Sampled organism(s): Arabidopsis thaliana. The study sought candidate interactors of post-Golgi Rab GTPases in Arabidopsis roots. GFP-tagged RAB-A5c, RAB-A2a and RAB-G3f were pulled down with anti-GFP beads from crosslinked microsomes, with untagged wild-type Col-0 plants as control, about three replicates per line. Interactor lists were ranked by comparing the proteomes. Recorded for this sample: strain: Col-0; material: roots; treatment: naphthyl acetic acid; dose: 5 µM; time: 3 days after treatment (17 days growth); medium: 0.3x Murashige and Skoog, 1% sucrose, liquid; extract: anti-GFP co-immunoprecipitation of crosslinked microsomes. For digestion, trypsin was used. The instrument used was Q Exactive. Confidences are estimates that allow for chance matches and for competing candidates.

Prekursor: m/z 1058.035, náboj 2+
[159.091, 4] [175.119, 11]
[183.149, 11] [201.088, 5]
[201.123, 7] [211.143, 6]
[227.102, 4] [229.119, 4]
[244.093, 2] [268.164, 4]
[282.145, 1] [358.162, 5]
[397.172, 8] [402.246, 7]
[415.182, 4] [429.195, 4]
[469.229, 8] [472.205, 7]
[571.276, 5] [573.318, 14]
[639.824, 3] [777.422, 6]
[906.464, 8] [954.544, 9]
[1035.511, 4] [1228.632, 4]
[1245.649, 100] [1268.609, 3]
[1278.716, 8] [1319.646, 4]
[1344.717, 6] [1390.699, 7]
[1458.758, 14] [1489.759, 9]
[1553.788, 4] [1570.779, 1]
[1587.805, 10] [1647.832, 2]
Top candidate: EAVDLENVPIEEVFENLR
Confidence in the match: 99%
Not ruled out: none found
Elemental formula: C93H147N23O33
Calculated mass: 2114.0532 Da
Backbone bonds with an ion: 11 of 17
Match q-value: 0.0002
Neutral mass: 2114.055 Da
Order not shown by the fragments: E1-A2, V3-D4, P9-I10, V13-E15, N16-L17
Marked peaks:
mz,ion
175.12,y1
183.15,int PI-CO
201.09,b2
201.12,int DL-CO
211.14,int PI
229.12,int DL
244.09,int EN
282.15,b3-H2O
358.16,int DLE
397.17,b4-H2O
402.25,y3
415.18,b4
469.23,int PIEE
472.21,int DLEN
777.42,y6
906.46,y7
1035.51,y8
1228.63,y10-NH3
1245.65,y10
1344.72,y11
1458.76,y12
1570.78,y13-NH3
1587.81,y13